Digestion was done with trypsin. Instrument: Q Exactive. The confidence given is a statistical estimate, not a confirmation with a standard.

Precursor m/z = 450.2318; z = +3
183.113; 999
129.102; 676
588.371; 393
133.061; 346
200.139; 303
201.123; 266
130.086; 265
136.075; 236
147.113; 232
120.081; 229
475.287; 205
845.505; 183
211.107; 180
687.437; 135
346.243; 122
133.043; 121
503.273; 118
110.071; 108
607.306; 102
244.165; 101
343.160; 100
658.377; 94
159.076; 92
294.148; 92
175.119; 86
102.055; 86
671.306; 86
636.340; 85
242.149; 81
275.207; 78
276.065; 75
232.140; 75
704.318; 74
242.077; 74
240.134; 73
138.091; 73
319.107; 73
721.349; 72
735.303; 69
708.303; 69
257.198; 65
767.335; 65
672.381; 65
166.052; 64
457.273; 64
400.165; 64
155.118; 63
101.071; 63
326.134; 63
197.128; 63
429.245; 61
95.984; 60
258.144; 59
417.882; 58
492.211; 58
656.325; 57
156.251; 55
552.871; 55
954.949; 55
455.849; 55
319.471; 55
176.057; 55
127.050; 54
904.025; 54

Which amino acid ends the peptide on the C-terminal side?
K, that is, lysine.

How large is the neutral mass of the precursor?
1347.674 Da, where the mass equals 3 times (m/z − 1.00728).

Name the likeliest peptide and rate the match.
EVDC[Carbamidomethyl]GTVLEAKK
Estimated confidence: 99%
Also possible: none

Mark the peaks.
mz,ion
147.113,y1
275.207,y2
346.243,y3
475.287,y4
588.371,y5
687.437,y6
845.505,y8
503.273,y9²⁺
129.102,y1-H2O
130.086,y1-NH3
257.198,y2-H2O
457.273,y4-H2O
211.107,b2-H2O
326.134,b3-H2O
102.055,a1
201.123,a2
240.134,int. GTV-H2O
258.144,int. GTV
319.107,int. C[Carbamidomethyl]GT
133.043,imm(C(cam))

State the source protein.
Soluble scavenger receptor cysteine-rich domain-containing protein SSC5D (LOC115573554, A0A671VY82), residues 70 to 81.

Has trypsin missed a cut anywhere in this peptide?
The peptide has 1, after K11.